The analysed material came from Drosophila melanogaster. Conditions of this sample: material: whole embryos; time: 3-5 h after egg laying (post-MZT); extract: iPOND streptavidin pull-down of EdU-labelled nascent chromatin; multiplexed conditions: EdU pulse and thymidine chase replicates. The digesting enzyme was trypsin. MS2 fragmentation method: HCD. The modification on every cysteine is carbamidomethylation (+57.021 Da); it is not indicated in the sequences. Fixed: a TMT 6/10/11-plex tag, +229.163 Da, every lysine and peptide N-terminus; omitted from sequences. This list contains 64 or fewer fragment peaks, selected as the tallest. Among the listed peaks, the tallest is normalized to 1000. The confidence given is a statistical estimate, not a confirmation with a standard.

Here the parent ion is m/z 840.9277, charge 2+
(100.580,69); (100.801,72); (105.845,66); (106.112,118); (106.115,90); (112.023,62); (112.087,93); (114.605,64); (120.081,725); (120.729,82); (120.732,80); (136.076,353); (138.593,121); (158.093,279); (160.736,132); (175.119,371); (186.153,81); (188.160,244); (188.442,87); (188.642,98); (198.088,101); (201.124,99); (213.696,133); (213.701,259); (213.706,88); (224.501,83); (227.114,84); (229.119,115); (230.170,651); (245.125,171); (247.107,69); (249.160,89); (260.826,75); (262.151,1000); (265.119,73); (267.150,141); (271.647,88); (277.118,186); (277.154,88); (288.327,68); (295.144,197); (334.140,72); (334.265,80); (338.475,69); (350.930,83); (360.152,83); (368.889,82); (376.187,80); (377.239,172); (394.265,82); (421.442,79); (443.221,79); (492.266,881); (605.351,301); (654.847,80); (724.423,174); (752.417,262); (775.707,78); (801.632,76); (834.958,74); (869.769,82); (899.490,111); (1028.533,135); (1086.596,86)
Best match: FDLFFEYLDSR (confidence 99%)
Modified residues: only the fixed ones | Mass error: +0.6 ppm | Matched intensity: 65% | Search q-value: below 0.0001 | Order not shown by the fragments: Y7-D9
Labelled peaks:
(100.580,69) "none"; (100.801,72) "none"; (105.845,66) "none"; (106.112,118) "none"; (106.115,90) "none"; (112.023,62) "none"; (112.087,93) "imm. R-NH3"; (114.605,64) "none"; (120.081,725) "imm. F"; (120.729,82) "none"; (120.732,80) "none"; (136.076,353) "imm. Y"; (138.593,121) "none"; (158.093,279) "y1-NH3"; (160.736,132) "none"; (175.119,371) "y1"; (186.153,81) "none"; (188.160,244) "none"; (188.442,87) "none"; (188.642,98) "none"; (198.088,101) "none"; (201.124,99) "internal DL-CO"; (213.696,133) "none"; (213.701,259) "none"; (213.706,88) "none"; (224.501,83) "none"; (227.114,84) "none"; (229.119,115) "internal DL"; (230.170,651) "cleaved tag"; (245.125,171) "y2-NH3"; (247.107,69) "none"; (249.160,89) "internal YL-CO"; (260.826,75) "none"; (262.151,1000) "y2"; (265.119,73) "none"; (267.150,141) "internal FF-CO"; (271.647,88) "none"; (277.118,186) "internal FE"; (277.154,88) "internal YL"; (288.327,68) "none"; (295.144,197) "internal FF"; (334.140,72) "none"; (334.265,80) "none"; (338.475,69) "none"; (350.930,83) "none"; (360.152,83) "y3-NH3"; (368.889,82) "none"; (376.187,80) "internal DLF"; (377.239,172) "b1"; (394.265,82) "none"; (421.442,79) "none"; (443.221,79) "none"; (492.266,881) "b2"; (605.351,301) "b3"; (654.847,80) "none"; (724.423,174) "a4"; (752.417,262) "b4"; (775.707,78) "none"; (801.632,76) "none"; (834.958,74) "none"; (869.769,82) "none"; (899.490,111) "b5"; (1028.533,135) "b6"; (1086.596,86) "none"